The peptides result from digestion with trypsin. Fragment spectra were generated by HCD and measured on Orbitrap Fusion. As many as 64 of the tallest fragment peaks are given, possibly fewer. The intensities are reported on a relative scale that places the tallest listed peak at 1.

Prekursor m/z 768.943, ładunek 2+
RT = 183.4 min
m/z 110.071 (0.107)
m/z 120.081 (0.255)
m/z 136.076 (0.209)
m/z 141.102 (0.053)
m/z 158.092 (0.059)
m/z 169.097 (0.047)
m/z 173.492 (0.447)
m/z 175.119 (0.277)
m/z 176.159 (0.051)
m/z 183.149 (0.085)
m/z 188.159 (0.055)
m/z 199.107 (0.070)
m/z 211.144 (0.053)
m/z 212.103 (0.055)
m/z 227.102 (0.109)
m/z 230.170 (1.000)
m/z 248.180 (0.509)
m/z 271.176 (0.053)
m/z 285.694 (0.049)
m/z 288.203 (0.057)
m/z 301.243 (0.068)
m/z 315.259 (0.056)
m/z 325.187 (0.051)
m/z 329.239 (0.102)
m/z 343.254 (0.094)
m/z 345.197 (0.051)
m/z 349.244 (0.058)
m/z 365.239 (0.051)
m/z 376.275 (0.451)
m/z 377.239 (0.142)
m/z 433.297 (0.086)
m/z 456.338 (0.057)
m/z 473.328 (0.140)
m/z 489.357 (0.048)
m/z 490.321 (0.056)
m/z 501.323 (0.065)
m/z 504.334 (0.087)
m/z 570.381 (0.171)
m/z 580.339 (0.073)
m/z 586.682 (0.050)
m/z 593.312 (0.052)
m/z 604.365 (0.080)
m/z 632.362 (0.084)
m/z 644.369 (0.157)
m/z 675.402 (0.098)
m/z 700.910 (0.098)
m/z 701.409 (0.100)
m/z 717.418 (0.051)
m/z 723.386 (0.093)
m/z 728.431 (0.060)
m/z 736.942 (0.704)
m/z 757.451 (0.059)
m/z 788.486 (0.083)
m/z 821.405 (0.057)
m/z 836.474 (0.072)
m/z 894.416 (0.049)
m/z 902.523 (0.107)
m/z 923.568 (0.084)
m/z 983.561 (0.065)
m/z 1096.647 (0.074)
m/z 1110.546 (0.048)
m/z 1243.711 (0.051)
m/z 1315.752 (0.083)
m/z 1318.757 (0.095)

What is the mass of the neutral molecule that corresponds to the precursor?
1535.871 Da [(m/z − 1.00728) × 2].

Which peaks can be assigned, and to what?
175.119 (y1), 288.203 (y2), 377.239 (b1), 490.321 (b2), 604.365 (b3), 675.402 (b4), 788.486 (b5), 902.523 (b6), 158.092 (y1-NH3), 271.176 (y2-NH3), 983.561 (y9-CH4SO), 1096.647 (y10-CH4SO), 349.244 (a1), 736.942 (parent-CH4SO 2+), 120.081 (imm F), 230.170 (intact tag)

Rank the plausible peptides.
(tmt)-FLNALNLSM(ox)IR 0.99

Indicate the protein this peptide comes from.
3-hydroxyisobutyryl-CoA hydrolase (HIBCH, A0A4X1TIY1), residues 56 to 66.

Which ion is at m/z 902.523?
Identity of m/z 902.523: b6 - the first 6 residues (FLNALN), charge 1+.

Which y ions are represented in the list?
y1 and y2.